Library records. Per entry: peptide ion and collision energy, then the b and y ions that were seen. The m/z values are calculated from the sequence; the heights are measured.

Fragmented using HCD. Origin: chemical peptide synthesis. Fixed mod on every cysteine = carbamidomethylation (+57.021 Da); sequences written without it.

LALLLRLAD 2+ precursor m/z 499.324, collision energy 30
134.045/5 y1
185.128/69 b2
205.082/4 y2
298.213/34 b3
340.745/7 b6^2+
407.263/6 y7^2+
411.297/5 b4
474.267/19 y4
587.351/82 y5
680.482/16 b6
700.435/74 y6
793.566/4 b7
813.519/100 y7
864.603/3 b8
884.556/35 y8

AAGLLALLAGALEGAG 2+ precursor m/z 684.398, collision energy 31
143.081/11 b2
147.076/51 y2
200.103/37 b3
204.098/45 y3
313.187/82 b4
333.140/33 y4
426.271/89 b5
446.225/20 y5
497.308/100 b6
517.262/4 y6
574.283/11 y7
610.392/90 b7
645.320/20 y8
723.476/42 b8
758.404/13 y9
794.513/20 b9
851.535/32 b10
871.488/3 y10
922.572/48 b11
942.525/1 y11
1035.656/10 b12
1164.699/2 b13
1221.720/3 b14

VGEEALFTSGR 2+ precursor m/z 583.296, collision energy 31
157.097/19 b2
175.119/3 y1
232.140/4 y2
286.140/18 b3
319.172/13 y3
415.182/7 b4
420.220/40 y4
486.219/7 b5
567.289/100 y5
599.304/3 b6
680.373/72 y6
751.410/66 y7
880.452/42 y8
991.473/2 b10
1009.495/13 y9
1066.516/49 y10

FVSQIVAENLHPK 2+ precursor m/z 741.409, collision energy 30
147.113/26 y1
244.166/45 y2
247.144/43 b2
334.176/11 b3
381.224/14 y3
462.235/19 b4
575.319/19 b5
608.352/13 y5
618.341/20 y11^2+
737.394/18 y6
808.431/68 y7
907.500/100 y8
1020.584/52 y9
1235.674/35 y11
1238.653/7 b11

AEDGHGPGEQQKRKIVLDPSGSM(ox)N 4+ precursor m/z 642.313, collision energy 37
133.061/100 y1
201.087/43 b2
280.096/20 y2
316.114/9 b3
367.128/20 y3
373.135/5 b4
412.186/8 b12^3+
510.194/51 b5
544.613/4 b15^3+
567.216/41 b6
577.636/9 b16^3+
608.234/4 y6
615.331/18 b17^3+
615.988/13 y16^3+
653.673/62 b18^3+
686.024/11 b19^3+
686.353/11 y19^3+
715.035/7 b20^3+
734.042/29 b21^3+
751.046/6 y21^3+
759.874/11 b14^2+
763.052/14 b22^3+
816.416/8 b15^2+
850.333/13 b9
865.950/15 b16^2+
922.492/26 b17^2+
923.478/6 y16^2+
980.006/61 b18^2+
1100.559/6 b21^2+

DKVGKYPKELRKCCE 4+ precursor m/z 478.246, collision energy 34
148.060/44 y1
244.129/22 b2
308.091/6 y2
343.198/13 b3
346.192/8 b6^2+
349.194/9 b9^3+
400.219/4 b4
407.202/31 y9^3+
433.205/27 y6^2+
461.557/12 y10^3+
468.122/3 y3
497.726/9 y7^2+
504.255/8 y11^3+
523.262/47 y12^3+
528.314/8 b5
534.964/1 b13^3+
556.285/73 y13^3+
561.773/23 y8^2+
598.983/3 y14^3+
610.300/100 y9^2+
691.377/3 b6
691.831/29 y10^2+
755.879/3 y11^2+
784.390/16 y12^2+
865.402/3 y6
994.444/4 y7

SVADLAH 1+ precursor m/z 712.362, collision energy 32
156.077/100 y1
187.108/22 b2
227.114/70 y2
258.145/6 b3
340.198/22 y3
373.172/43 b4
455.225/13 y4
486.256/8 b5
526.262/12 y5
557.293/9 b6

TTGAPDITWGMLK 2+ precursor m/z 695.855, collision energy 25
147.113/3 y1
203.103/20 b2
260.124/24 b3
260.197/2 y2
331.161/32 b4
448.259/4 y4
530.778/42 y9^2+
566.297/5 y10^2+
634.338/5 y5
645.332/3 y12^2+
656.325/1 b7
735.386/9 y6
848.470/5 y7
963.497/4 y8
1060.550/100 y9
1131.587/5 y10
1188.608/32 y11

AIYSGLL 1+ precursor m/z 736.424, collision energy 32
185.128/88 b2
245.186/32 y2
302.207/18 y3
348.192/65 b3
389.239/16 y4
435.224/15 b4
492.245/100 b5
552.303/22 y5
605.329/26 b6

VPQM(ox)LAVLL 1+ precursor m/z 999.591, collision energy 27
325.187/3 b3
472.222/14 b4
585.307/26 b5
656.344/82 b6
675.411/3 y6
755.412/100 b7
803.470/3 y7
868.496/53 b8
900.522/10 y8

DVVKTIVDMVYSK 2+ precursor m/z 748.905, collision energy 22
147.113/7 y1
215.103/24 b2
234.145/26 y2
314.171/30 b3
397.208/24 y3
442.266/6 b4
543.314/19 b5
592.323/55 y10^2+
627.317/42 y5
641.857/59 y11^2+
656.398/24 b6
691.392/21 y12^2+
742.344/28 y6
755.466/15 b7
841.412/38 y7
870.493/29 b8
954.496/32 y8
1055.544/100 y9
1100.602/10 b10
1183.639/28 y10
1263.665/6 b11

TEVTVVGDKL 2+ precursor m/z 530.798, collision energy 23
132.102/4 y1
231.098/100 b2
260.197/5 y2
330.166/24 b3
375.224/2 y3
415.753/7 y8^2+
431.214/11 b4
432.245/25 y4
465.251/2 b9^2+
480.274/1 y9^2+
530.282/8 b5
531.314/68 y5
629.350/6 b6
630.382/20 y6
731.430/57 y7
801.399/2 b8
830.498/76 y8
929.494/2 b9
959.541/3 y9

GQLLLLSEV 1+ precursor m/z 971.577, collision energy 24
186.087/2 b2
247.129/1 y2
299.171/18 b3
334.161/4 y3
412.255/32 b4
447.245/4 y4
525.340/74 b5
560.329/19 y5
638.424/100 b6
673.413/9 y6
725.456/43 b7
786.497/6 y7
854.498/47 b8